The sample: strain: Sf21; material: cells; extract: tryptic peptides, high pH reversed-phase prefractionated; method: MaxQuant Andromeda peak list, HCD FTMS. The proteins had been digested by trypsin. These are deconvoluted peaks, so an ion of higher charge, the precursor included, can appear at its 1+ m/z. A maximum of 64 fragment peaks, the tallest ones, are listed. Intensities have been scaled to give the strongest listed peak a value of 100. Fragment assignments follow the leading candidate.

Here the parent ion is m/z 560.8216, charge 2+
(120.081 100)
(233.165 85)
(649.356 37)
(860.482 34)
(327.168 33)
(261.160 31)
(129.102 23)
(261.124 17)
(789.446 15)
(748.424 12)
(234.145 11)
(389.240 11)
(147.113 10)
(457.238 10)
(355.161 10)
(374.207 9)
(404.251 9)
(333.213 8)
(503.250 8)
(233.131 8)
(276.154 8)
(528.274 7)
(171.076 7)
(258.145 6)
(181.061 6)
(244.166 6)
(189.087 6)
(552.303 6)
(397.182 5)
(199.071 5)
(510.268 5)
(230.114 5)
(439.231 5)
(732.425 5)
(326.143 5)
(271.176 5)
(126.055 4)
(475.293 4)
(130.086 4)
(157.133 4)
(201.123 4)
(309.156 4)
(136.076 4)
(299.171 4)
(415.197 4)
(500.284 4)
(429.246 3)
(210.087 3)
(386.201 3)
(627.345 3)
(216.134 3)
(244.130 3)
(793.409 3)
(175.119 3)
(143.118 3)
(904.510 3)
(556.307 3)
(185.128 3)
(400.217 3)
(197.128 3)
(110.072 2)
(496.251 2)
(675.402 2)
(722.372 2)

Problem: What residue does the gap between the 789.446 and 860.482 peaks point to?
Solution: The interval measures 71.036 and matches alanine (A), residue mass 71.037.

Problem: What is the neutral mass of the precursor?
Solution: Computed: 1119.629 Da. Method: (m/z − 1.00728) × 2.

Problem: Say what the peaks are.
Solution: 147.113 y1, 234.145 y2, 333.213 y3, 404.251 y4, 675.402 y7, 732.425 y8, 789.446 y9, 860.482 y10, 261.160 b2, 129.102 y1-H2O, 130.086 y1-NH3, 216.134 y2-H2O, 233.165 a2, 552.303 prec-NH3^2+, 157.133 LA-CO internal, 185.128 LA internal, 201.123 IS internal, 230.114 SAA internal, 258.145 GIS internal, 299.171 LAGG internal, 120.081 imm F

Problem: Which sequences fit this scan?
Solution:
#1 FLAGGISAAVSK (99%)

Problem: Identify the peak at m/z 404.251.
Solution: Ion y4 is the peak at m/z 404.251: the last 4 residues (AVSK), charge 1+.

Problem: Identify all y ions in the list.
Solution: y1, y2, y3, y4, y7, y8, y9 and y10.

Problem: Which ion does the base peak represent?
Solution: That's imm F at m/z 120.081, in other words the immonium ion of phenylalanine.